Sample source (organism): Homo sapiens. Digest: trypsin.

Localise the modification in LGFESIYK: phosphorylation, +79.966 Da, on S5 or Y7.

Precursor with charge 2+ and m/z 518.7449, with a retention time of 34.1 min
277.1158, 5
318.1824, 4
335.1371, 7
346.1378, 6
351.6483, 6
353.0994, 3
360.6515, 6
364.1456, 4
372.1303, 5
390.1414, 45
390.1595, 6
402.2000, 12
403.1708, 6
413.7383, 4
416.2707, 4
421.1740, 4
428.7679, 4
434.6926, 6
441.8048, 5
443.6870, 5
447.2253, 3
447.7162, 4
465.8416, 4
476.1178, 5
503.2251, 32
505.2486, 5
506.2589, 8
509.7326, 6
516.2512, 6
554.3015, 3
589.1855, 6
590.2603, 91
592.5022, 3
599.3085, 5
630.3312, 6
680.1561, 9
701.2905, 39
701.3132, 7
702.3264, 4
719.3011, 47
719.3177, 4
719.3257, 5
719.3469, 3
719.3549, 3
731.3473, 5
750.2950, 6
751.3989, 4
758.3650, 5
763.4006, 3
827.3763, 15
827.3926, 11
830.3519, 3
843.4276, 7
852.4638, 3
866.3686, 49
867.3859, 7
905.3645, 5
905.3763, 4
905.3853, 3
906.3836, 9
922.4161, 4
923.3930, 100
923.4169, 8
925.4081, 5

For y2 at 390.1414 and y3 at 503.2251, Y7 gives a match and placement on S5 gives none. Y7 bears the modification, and the peptide is LGFESIY[Phospho]K.

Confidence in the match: 90%
What each peak is: 318.1824 b3 | 372.1303 y2-H2O | 390.1414 y2 | 421.1740 int. GFES | 447.2253 b4 | 503.2251 y3 | 509.7326 precursor-H2O²⁺ | 516.2512 b5-H2O | 590.2603 y4 | 701.2905 y5-H2O | 719.3011 y5 | 866.3686 y6 | 905.3763 y7-H2O | 923.3930 y7